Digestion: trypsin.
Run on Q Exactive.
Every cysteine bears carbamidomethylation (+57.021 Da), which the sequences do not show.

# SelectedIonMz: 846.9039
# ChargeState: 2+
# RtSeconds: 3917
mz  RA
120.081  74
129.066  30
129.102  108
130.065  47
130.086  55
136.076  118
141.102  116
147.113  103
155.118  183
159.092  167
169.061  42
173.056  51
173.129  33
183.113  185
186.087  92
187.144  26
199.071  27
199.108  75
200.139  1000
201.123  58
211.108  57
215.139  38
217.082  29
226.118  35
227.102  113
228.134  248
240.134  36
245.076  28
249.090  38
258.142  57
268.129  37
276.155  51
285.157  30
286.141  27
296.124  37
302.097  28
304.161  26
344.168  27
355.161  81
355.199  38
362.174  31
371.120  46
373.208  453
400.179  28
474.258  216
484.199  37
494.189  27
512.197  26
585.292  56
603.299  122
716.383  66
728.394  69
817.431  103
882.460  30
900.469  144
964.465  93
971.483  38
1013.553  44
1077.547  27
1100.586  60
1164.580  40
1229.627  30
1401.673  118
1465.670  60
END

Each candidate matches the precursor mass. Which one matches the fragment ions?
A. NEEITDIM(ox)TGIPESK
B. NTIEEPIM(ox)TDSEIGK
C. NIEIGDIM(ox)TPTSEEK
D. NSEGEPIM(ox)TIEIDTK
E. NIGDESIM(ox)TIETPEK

Answer: E (NIGDESIM(ox)TIETPEK). b and y ion matches: 1 for A, 1 for B, 4 for C, 1 for D and 14 for E.

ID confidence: 99%
Peak assignments:
129.102  y1-H2O
130.086  y1-NH3
147.113  y1
173.056  internal GD
173.129  internal SI-CO
183.113  internal SI-H2O
187.144  internal TI-CO
199.071  internal ES-H2O
199.108  internal TP
200.139  a2
201.123  internal SI
211.108  b2-NH3
215.139  internal TI
217.082  internal ES
227.102  internal PE
228.134  b2
245.076  internal DE
249.090  internal M(ox)T
258.142  y2-H2O
268.129  b3-NH3
276.155  y2
285.157  b3
286.141  internal IGD
302.097  internal GDE
355.199  y3-H2O
362.174  internal IM(ox)T
373.208  y3
400.179  b4
474.258  y4
512.197  b5-NH3
585.292  y5-H2O
603.299  y5
716.383  y6
817.431  y7
900.469  y8-CH4SO
964.465  y8
1013.553  y9-CH4SO
1077.547  y9
1100.586  y10-CH4SO
1164.580  y10
1229.627  y11-CH4SO
1401.673  y13-CH4SO
1465.670  y13